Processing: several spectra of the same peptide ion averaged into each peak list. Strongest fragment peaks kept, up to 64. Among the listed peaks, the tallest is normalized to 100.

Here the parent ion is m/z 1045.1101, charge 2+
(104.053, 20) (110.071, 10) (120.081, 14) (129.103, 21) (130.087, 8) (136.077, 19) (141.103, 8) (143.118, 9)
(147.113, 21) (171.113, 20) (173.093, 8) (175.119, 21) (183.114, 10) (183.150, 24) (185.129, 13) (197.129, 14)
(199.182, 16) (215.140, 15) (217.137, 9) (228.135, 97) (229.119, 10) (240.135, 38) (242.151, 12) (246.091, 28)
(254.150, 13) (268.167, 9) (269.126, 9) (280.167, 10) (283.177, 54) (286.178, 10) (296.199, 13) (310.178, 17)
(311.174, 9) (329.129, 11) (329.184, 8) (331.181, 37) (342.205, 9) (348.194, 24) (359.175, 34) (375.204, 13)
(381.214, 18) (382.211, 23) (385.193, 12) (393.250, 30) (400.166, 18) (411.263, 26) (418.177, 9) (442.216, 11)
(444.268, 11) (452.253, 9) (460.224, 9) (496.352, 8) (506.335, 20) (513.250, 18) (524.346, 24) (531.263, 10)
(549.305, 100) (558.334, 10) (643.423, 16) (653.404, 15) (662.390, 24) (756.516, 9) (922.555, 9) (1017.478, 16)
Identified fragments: y1 at 147.113 | y2 at 310.178 | y3 at 381.214 | y4 at 452.253 | y5 at 549.305 | y6 at 662.390 | b2 at 171.113 | b3 at 228.135 | b4 at 359.175 | y1-H2O at 129.103 | y1-NH3 at 130.087 | a2 at 143.118 | a4 at 331.181 | int PAA at 240.135 | int GGM at 246.091 | int ITA-H2O at 268.167 | int ITA at 286.178 | int SLF at 348.194 | int PLLS at 411.263 | int PLLSL at 524.346 | imm. M at 104.053 | imm. F at 120.081 | imm. Y at 136.077
Hits: {"IGGMITAPLLSLFIIPAAYK": 0.98}
Modifications: none
Calculated mass: 2088.2057 Da
Explained intensity: 52%
Protein match: Cation efflux system protein CusA (cusA, P38054)
Species: Escherichia coli
Residues the ladder does not order: I1-G2, I5-I14

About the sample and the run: Sample from Escherichia coli. Fragmentation was carried out by HCD.